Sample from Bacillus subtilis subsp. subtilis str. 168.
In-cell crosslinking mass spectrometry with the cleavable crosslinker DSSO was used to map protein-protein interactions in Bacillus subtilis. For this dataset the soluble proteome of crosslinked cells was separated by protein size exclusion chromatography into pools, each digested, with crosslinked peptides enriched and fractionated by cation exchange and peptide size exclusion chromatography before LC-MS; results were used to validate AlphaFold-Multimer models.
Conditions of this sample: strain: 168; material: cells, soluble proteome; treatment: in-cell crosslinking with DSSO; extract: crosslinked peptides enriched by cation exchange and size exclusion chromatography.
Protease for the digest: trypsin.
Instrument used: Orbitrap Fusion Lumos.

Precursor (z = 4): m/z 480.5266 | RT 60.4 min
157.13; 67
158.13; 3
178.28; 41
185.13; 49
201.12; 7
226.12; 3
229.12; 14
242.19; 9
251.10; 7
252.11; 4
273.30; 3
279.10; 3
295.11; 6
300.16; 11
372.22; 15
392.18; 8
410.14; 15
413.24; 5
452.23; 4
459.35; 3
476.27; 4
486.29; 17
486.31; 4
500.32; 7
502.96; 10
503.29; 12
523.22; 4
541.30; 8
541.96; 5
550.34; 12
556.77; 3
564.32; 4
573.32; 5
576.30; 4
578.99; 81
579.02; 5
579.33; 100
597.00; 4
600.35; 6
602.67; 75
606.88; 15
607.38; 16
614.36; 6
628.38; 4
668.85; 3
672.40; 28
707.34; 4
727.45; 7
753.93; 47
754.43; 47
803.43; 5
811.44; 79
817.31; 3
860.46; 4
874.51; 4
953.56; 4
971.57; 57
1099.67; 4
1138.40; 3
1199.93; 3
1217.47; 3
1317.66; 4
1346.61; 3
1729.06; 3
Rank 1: IALDYMLKPFINKPQK [confident]
Modified residues: none; Formula: C91H147N21O22S; Intensity explained: 87%; Bonds covered: 13 of 15; Protein match: Probable ribosomal RNA small subunit methyltransferase B (rsmB, P94464); Position in protein: 57-72; Observed mass: 1918.077 Da; Order not shown by the fragments: P14-K16
Ion assignments: 157.13 [a2], 185.13 [b2], 201.12 [internal LD-CO], 226.12 [internal PQ], 229.12 [internal LD], 242.19 [internal LK], 251.10 [internal DY-CO], 279.10 [internal DY], 295.11 [internal YM], 300.16 [internal ALD], 372.22 [y3], 392.18 [internal LDY], 410.14 [internal DYM], 413.24 [b4], 476.27 [parent-NH3++++], 486.29 [y8++], 486.31 [internal LKPF], 500.32 [y4], 502.96 [y12+++], 503.29 [y12+++ isotope], 523.22 [internal LDYM], 541.30 [y13+++], 550.34 [y9++], 576.30 [b5], 578.99 [y14+++], 579.33 [y14+++ isotope], 600.35 [internal PFINK], 602.67 [y15+++], 606.88 [y10++], 607.38 [y10++ isotope], 614.36 [y5], 672.40 [y11++], 707.34 [b6], 727.45 [y6], 753.93 [y12++], 754.43 [y12++ isotope], 811.44 [y13++], 874.51 [y7], 971.57 [y8], 1099.67 [y9]